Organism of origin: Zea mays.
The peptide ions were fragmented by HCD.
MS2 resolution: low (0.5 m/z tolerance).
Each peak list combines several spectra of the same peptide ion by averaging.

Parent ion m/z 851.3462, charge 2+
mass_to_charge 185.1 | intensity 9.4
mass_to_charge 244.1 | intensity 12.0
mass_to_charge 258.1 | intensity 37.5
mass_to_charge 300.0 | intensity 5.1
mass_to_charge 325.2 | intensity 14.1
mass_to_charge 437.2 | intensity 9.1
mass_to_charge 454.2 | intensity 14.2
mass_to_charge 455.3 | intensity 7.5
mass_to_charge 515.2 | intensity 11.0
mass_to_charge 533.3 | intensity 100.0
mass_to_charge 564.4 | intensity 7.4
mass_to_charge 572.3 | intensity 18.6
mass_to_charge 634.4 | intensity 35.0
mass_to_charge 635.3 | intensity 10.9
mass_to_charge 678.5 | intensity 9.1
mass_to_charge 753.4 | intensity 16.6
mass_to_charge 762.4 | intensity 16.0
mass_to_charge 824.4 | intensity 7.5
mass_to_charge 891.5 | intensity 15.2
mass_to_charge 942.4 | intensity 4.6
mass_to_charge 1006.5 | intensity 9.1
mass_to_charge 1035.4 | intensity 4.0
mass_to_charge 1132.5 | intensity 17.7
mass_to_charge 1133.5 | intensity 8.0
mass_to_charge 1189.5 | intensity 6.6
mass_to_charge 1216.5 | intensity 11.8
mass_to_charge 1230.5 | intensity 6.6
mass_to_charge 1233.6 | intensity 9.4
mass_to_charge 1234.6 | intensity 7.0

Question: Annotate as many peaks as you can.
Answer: {"y5": 533.3, "y6": 634.4, "y7": 762.4, "y8": 891.5, "y9": 1006.5, "y11": 1230.5, "b2": 258.1, "y5-H2O": 515.2, "y8-H2O²⁺": 437.2, "y11-H3PO4": 1132.5, "y12-H3PO4": 1233.6, "b4-H2O": 454.2, "y6 isotope": 635.3, "y11-H3PO4 isotope": 1133.5, "y12-H3PO4 isotope": 1234.6}

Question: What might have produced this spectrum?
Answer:
1. QELTS[Phospho]GDEQTPDSSK (fairly confident, 90%)
2. QELT[Phospho]SGDEQTPDSSK (doubtful, 10%)
The fragments leave the site open.

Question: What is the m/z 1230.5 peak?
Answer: For m/z 1230.5, the assignment is y11: the last 11 residues (SGDEQTPDSSK), charge 1+.

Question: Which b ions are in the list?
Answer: b2.